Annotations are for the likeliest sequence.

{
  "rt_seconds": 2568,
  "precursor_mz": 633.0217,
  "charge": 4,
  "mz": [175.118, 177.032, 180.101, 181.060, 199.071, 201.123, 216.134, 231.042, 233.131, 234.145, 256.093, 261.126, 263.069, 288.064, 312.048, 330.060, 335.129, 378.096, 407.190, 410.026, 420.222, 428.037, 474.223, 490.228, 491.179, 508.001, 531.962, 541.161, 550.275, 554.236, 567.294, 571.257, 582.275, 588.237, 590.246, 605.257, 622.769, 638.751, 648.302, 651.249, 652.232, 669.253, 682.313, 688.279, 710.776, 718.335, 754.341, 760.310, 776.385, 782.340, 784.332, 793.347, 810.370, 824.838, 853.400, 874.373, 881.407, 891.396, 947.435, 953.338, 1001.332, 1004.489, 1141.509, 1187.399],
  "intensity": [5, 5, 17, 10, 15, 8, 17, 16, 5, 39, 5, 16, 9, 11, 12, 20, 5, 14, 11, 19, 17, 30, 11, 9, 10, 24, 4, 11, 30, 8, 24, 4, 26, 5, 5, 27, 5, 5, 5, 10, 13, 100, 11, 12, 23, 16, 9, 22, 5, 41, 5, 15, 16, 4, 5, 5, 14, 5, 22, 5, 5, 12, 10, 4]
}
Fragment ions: 216.134 is y2-H2O, 234.145 is y2, 263.069 is internal DM[+15.9949], 335.129 is b5 2+, 378.096 is internal DM[+15.9949]D, 407.190 is b3, 420.222 is y3, 474.223 is y7 2+, 490.228 is b4-CH4SO, 491.179 is internal DM[+15.9949]DL, 541.161 is internal YDM[+15.9949]D, 550.275 is y4-NH3, 554.236 is b4, 567.294 is y4, 571.257 is y9 2+, 605.257 is b5-CH4SO, 651.249 is b5-H2O, 652.232 is b5-NH3, 669.253 is b5, 682.313 is y5, 718.335 is b6-CH4SO, 754.341 is a6, 782.340 is b6, 793.347 is y6-NH3, 810.370 is y6, 824.838 is y11 2+, 874.373 is y12 2+, 881.407 is b7, 947.435 is y7, 1141.509 is y9
Ranked matches:
- KYDM[+15.9949]DLVVC[+305.0682]GHHQDFWSK - 75%
Measured neutral mass: 2528.058 Da

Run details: The sample was taken from Klebsiella pneumoniae. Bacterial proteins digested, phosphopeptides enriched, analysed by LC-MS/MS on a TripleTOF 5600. The sample: extract: phosphopeptide enrichment. Proteolytic enzyme: trypsin. MS used: TripleTOF 5600.